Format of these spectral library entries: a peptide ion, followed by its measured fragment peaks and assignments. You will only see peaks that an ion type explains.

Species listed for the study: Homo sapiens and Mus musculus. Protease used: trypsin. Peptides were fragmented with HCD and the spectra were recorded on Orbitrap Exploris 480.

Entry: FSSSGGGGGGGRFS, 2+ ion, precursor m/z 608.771
120.081   100 "imm. F"
147.077   12 "internal SS-CO"
157.061   9 "internal SS-H2O"
175.071   11 "internal SS"
207.113   42 "a2"
217.097   24 "b2-H2O"
235.108   29 "b2"
304.128   21 "b3-H2O"
439.198   7 "y11-H2O^2"
473.708   6 "b12-H2O^2"
523.262   10 "y5"
580.282   18 "y6"
637.302   22 "y7"
694.325   35 "y8"
751.350   41 "y9"
808.367   74 "y10"
877.389   8 "y11-H2O"
895.399   44 "y11"
964.420   6 "b12"
982.432   54 "y12"
1069.468   26 "y13"
Estimated probability: 99%

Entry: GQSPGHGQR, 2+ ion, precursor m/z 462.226
158.093   11 "a2"
169.061   32 "b2-NH3"
175.119   21 "y1"
186.087   49 "b2"
249.133   26 "y4^2"
256.094   11 "b3-NH3"
273.119   12 "b3"
326.170   68 "y6^2"
360.199   24 "y3"
369.687   20 "y7^2"
453.220   9 "precursor-H2O^2"
497.261   17 "y4"
554.279   32 "y5"
651.332   100 "y6"
738.362   54 "y7"
Estimated probability: 99%